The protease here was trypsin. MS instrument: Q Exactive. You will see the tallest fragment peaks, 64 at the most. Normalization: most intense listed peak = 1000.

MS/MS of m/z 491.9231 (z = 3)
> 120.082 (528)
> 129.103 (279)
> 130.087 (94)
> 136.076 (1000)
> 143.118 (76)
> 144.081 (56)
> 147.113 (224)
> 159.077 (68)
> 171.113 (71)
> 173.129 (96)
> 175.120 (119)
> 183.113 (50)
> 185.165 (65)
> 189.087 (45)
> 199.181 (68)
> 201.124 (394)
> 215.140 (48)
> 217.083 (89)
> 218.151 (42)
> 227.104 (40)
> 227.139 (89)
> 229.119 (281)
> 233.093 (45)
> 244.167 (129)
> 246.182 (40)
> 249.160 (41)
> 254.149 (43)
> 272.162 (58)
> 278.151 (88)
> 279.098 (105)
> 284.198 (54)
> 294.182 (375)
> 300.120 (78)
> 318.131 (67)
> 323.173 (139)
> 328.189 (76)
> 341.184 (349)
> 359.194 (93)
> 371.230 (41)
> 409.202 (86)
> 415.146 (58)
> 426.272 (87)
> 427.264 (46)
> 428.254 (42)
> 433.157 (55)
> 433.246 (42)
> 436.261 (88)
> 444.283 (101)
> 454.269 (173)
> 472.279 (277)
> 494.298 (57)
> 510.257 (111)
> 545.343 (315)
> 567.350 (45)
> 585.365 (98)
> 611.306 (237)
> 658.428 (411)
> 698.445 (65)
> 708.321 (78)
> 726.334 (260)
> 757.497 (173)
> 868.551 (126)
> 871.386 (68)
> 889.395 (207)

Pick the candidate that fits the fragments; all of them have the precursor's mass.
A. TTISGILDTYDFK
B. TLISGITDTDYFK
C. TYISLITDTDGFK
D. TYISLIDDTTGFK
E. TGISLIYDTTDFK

Pick E, TGISLIYDTTDFK. How many b and y ions match? 3 for A, 6 for B, 2 for C, 2 for D and 11 for E.

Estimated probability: 0.99
Peak identities: imm F = 120.08 | y1-H2O = 129.10 | y1-NH3 = 130.09 | imm Y = 136.08 | int GI-CO = 143.12 | y1 = 147.11 | b2 = 159.08 | int GI = 171.11 | int IS-CO = 173.13 | int IS-H2O = 183.11 | int DT-CO = 189.09 | int IS = 201.12 | int DT = 217.08 | a3 = 244.17 | b3-H2O = 254.15 | b3 = 272.16 | int YD = 279.10 | y2 = 294.18 | int DTT-H2O = 300.12 | int DTT = 318.13 | b4-H2O = 341.18 | b4 = 359.19 | int GISL = 371.23 | int DTTD = 433.16 | a5 = 444.28 | b5-H2O = 454.27 | b5 = 472.28 | y4 = 510.26 | b6-H2O = 567.35 | b6 = 585.37 | y5 = 611.31 | y6-H2O = 708.32 | y6 = 726.33 | y7-H2O = 871.39 | y7 = 889.40